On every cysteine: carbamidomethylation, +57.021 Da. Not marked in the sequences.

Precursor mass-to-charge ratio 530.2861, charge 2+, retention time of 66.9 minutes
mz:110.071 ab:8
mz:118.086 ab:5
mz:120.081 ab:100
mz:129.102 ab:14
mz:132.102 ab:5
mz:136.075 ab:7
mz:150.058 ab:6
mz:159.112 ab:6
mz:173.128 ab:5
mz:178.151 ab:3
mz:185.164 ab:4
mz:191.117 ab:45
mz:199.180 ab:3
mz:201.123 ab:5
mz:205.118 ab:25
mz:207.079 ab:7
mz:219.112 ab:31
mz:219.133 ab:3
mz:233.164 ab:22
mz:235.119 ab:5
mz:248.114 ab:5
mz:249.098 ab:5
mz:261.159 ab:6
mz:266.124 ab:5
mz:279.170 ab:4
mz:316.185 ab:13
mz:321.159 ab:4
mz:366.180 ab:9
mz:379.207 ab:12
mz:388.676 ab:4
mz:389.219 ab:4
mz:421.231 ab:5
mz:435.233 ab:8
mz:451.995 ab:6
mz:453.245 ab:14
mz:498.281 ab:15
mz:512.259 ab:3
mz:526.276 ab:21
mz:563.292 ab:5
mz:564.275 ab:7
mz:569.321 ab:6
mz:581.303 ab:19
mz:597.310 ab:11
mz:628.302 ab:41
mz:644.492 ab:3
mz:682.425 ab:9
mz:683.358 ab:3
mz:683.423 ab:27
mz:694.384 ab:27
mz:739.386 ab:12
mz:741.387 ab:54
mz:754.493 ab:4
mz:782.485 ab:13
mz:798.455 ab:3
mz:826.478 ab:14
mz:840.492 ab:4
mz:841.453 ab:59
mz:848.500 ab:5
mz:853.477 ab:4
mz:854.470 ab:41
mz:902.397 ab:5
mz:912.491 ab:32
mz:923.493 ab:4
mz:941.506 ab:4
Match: FAFIQHPSL
Chance of being right: 99%
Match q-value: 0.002 | Precursor neutral mass: 1058.558 Da
Peak labels:
* 110.07 = immonium H
* 120.08 = immonium F
* 132.10 = y1
* 191.12 = a2
* 201.12 = y2-H2O
* 219.11 = b2
* 219.13 = y2
* 233.16 = int. FI-CO
* 235.12 = int. HP
* 261.16 = int. FI
* 266.12 = int. QH
* 316.19 = y3
* 366.18 = b3
* 379.21 = int. IQH
* 389.22 = int. FIQ
* 421.23 = y7^2
* 435.23 = y4-H2O
* 453.25 = y4
* 526.28 = int. FIQH
* 563.29 = y5-H2O
* 564.28 = y5-NH3
* 581.30 = y5
* 694.38 = y6
* 841.45 = y7
* 912.49 = y8

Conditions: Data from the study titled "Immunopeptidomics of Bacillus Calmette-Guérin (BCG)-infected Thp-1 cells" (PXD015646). The analysis was done without digesting the sample with a protease. Spectra from Orbitrap Fusion Lumos.